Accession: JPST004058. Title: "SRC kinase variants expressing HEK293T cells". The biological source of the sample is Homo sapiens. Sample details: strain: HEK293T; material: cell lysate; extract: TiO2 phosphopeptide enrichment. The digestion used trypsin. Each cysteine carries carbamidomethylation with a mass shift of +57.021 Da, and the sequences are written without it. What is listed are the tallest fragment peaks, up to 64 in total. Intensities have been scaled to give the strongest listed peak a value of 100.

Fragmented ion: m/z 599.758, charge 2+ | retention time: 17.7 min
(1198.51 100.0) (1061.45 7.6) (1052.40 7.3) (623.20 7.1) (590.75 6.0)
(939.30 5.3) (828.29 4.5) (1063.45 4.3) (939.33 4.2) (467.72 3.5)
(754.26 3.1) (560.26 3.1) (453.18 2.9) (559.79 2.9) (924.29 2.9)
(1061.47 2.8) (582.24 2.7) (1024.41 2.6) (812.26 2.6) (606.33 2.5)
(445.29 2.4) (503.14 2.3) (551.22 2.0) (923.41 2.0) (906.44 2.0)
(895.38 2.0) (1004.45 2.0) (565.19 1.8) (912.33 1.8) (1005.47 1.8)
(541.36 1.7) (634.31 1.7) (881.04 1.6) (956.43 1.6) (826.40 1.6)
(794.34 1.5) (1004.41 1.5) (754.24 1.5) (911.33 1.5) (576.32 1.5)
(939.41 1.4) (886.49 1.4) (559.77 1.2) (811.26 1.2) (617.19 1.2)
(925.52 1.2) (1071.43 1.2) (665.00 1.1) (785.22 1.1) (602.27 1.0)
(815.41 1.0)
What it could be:
- HGGQY(+79.97)MGQLK (confidence 99%)
Formula: C48H76N15O17PS
Monoisotopic mass: 1197.5002 Da
Explained intensity: 63%
Cleavages seen: 7 of 9
Organism: Homo sapiens
Residues the ladder does not order: G3-Y5
Fragment assignments: y5 at 576.32, y8 at 1004.45, y9 at 1061.45, b5 at 623.20, b6 at 754.24, b7 at 811.26, b8 at 939.30, b9 at 1052.40, a9 at 1024.41, p-H2O²⁺ at 590.75, p at 1198.51